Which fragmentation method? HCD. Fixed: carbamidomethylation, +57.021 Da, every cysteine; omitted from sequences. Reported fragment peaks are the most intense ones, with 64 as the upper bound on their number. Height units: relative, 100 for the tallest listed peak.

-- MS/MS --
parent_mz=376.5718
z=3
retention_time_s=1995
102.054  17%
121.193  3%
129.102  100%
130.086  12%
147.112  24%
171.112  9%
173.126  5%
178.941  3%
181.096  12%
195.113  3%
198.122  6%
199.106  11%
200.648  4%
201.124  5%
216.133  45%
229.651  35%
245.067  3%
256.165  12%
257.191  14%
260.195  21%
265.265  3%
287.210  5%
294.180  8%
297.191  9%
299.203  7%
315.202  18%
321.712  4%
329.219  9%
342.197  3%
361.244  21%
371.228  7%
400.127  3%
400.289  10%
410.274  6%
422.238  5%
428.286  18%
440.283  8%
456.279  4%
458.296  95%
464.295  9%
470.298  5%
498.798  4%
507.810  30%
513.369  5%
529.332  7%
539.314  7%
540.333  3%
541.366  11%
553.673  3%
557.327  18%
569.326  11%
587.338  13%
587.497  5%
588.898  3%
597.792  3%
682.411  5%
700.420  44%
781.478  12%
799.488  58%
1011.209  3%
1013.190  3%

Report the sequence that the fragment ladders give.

The precursor has m/z 376.5718 and charge 3+, which gives a neutral mass of 1126.694 Da.

With water plus a proton (19.018) as the starting point, the y ladder from the C-terminus reads:
y1 147.112: +128.094 = K
y2 260.195: +113.083 = L/I
y3 361.244: +101.049 = T
y4 458.296: +97.052 = P
y5 587.338: +129.042 = E
y6 700.420: +113.082 = L/I
y7 799.488: +99.068 = V
Whole peptide (MH+) minus the last y ion: 328.21 = unidentified residues

b ladder from the N-terminus, baseline proton = 1.007:
b2 201.124: +200.117 = a gap consistent with L/I + S, or T + V
b3 329.219: +128.095 = K
b4 428.286: +99.067 = V
b5 541.366: +113.080 = L/I

From these steps alone: (200.117 Da)KVLEPTLK. L stands for leucine or isoleucine, which have the same mass.

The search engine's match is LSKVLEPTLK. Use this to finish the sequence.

200.117 = LS (calculated 200.116)
The peptide's calculated mass is 1126.696 Da.

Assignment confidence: confident
Matched peaks:
- 147.112: y(1)
- 260.195: y(2)
- 361.244: y(3)
- 458.296: y(4)
- 229.651: y(4)++
- 587.338: y(5)
- 700.420: y(6)
- 799.488: y(7)
- 464.295: y(8)++
- 507.810: y(9)++
- 201.124: b(2)
- 329.219: b(3)
- 428.286: b(4)
- 541.366: b(5)
- 129.102: y(1)-H2O
- 130.086: y(1)-NH3
- 440.283: y(4)-H2O
- 569.326: y(5)-H2O
- 682.411: y(6)-H2O
- 342.197: y(6)-NH3++
- 781.478: y(7)-H2O
- 410.274: b(4)-H2O
- 173.126: a(2)
- 400.289: a(4)
- 171.112: int. PT-CO
- 181.096: int. PT-H2O
- 198.122: int. SK-H2O
- 199.106: int. PT
- 216.133: int. SK
- 297.191: int. SKV-H2O
- 315.202: int. SKV
- 470.298: int. KVLE
- 102.054: immonium E